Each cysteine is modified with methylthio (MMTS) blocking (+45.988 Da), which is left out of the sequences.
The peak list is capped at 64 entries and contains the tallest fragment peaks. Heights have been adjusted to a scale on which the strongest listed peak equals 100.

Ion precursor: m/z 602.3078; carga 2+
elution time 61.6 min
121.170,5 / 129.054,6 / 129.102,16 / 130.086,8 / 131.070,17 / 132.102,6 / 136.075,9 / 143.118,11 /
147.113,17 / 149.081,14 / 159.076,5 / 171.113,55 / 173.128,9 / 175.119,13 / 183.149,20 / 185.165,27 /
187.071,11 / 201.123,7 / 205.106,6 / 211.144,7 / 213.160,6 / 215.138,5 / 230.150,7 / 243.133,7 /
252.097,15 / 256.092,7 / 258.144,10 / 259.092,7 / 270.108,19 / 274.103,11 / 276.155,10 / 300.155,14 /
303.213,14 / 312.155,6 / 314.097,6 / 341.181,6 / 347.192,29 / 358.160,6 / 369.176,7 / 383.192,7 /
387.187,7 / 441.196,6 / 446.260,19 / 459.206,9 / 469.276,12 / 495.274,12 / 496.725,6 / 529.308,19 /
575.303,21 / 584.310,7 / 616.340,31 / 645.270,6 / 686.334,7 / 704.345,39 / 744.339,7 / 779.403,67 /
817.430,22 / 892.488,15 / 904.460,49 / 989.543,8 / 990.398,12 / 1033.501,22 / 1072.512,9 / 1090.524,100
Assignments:
y1 147.113
y2 276.155
y3 347.192
y4 446.260
y5 575.303
y6 704.345
y7 817.430
y8 904.460
y9 1033.501
y10 1090.524
b2 171.113
b3 300.155
b4 387.187
y1-H2O 129.102
y1-NH3 130.086
y2-H2O 258.144
y6-H2O 686.334
y10-H2O 1072.512
b4-H2O 369.176
a2 143.118
GE-CO internal 159.076
SL-CO internal 173.128
GE internal 187.071
SL internal 201.123
LE-CO internal 215.138
LE internal 243.133
GES-H2O internal 256.092
EE internal 259.092
GES internal 274.103
EEV internal 358.160
ESLE internal 459.206
Best hit: IGESLEEVAEK [confident]
Modified residues: none; Chemical formula: C51H86N12O21; Monoisotopic mass: 1202.6030 Da; Bond coverage: 10 of 10; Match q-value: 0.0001; Order not shown by the fragments: none

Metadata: Taxon: Marchantia polymorpha. Digested with trypsin. Measured on Orbitrap Exploris 480 (HCD).